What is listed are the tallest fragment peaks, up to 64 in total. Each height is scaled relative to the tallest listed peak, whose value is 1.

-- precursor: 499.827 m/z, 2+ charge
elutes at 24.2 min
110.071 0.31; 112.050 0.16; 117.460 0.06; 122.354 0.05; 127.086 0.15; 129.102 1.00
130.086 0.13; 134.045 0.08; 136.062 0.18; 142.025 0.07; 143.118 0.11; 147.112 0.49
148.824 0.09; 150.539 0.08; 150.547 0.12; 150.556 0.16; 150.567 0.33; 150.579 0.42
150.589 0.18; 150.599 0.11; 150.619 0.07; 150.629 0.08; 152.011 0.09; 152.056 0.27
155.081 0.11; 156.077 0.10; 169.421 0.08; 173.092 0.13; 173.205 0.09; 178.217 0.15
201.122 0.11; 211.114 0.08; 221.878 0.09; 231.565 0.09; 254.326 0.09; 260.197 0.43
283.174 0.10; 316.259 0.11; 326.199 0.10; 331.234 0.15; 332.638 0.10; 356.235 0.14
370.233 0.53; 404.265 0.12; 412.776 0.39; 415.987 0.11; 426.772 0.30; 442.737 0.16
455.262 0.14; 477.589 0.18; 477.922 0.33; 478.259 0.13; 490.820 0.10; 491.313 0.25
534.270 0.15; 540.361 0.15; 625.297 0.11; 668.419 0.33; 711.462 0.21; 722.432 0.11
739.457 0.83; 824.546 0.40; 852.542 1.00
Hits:
1. KRAALQALK (moderate, 65%)
2. RAKAQIALK (very low, 30%)
Interpreted peaks (first sequence):
y1-H2O	129.10
y1-NH3	130.09
y1	147.11
y2	260.20
b6-NH3++	326.20
y3	331.23
b7++	370.23
b8++	426.77
prec-H2O++	490.82
prec-NH3++	491.31
b5	540.36
b6	668.42
a7	711.46
b7-NH3	722.43
b7	739.46
a8	824.55
b8	852.54

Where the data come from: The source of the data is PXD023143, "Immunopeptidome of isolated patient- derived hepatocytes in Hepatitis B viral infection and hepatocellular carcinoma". The analysed material came from Homo sapiens. Sample details: extract: HLA-I bound peptides (immunoprecipitation). The peptides under study were measured in the absence of a protease digestion step. Setup: Orbitrap Fusion Lumos, HCD.